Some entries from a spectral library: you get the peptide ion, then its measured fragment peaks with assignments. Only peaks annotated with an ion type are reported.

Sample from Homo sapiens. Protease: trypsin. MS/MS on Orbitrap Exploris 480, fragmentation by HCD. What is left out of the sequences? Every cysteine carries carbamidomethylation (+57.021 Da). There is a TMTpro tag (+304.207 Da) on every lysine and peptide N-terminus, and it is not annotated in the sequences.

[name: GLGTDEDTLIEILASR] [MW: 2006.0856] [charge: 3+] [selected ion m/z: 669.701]
m/e	Relative	ion
158.091	630	y1-NH3
175.118	1935	y1
187.143	578	internal TL-CO
189.086	378	internal TD-CO
199.070	864	internal TD-H2O
199.179	835	internal LI-CO
215.138	1157	internal TL
217.080	1328	internal TD
227.065	551	internal DE-H2O
227.174	541	internal LI
243.132	1663	internal IE
245.075	1616	internal DE
245.123	796	y2-NH3
262.149	1317	y2
316.160	677	y3-NH3
333.186	2759	y3
356.216	1127	internal LIE
360.102	599	internal DED
362.234	1376	b1
429.243	402	y4-NH3
446.269	2864	y4
447.322	485	a2
461.149	291	internal TDED
475.317	3174	b2
532.338	2498	b3
559.353	4487	y5
605.391	407	a4
615.375	660	b4-H2O
633.385	3071	b4
688.395	9199	y6
730.402	310	b5-H2O
748.411	6147	b5
783.468	324	y7-H2O
801.478	10000	y7
849.458	307	a6
877.453	2379	b6
914.561	2393	y8
992.480	3669	b7
1015.609	1089	y9
1075.517	3604	b8-H2O
1093.527	2651	b8
1130.635	753	y10
1188.600	422	b9-H2O
1206.610	1096	b9
Confidence: confident

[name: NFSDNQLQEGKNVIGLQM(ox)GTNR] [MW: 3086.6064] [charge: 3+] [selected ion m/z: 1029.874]
m/e	Relative	ion
158.092	1051	y1-NH3
175.119	3904	y1
289.161	1154	y2
305.213	3741	intact tag
419.256	2307	b1
447.231	2167	y4
530.268	1536	y5-CH4SO
566.324	1927	b2
594.266	1272	y5
653.355	1262	b3
658.325	1904	y6-CH4SO
768.384	4545	b4
771.410	1076	y7-CH4SO
828.430	6617	y8-CH4SO
882.426	1118	b5
892.425	3231	y8
935.499	1483	b11 2+
941.515	3579	y9-CH4SO
992.522	2470	b12 2+
1005.515	2196	y9
1008.541	10000	precursor-CH4SO 3+
1010.486	2479	b6
1024.203	1927	precursor-NH3 3+
1040.581	1112	y10-CH4SO
1042.054	2452	b13 2+
1098.599	1975	b14 2+
1123.572	1908	b7
1128.623	1158	y18-CH4SO 2+
1129.124	1926	y18-CH4SO 2+ M+1
1154.625	1596	y11-CH4SO
1160.618	1169	y18 2+
1218.623	1114	y11
1251.625	1344	b8
1380.669	1843	b9
1643.951	1069	y13-CH4SO
Confidence: confident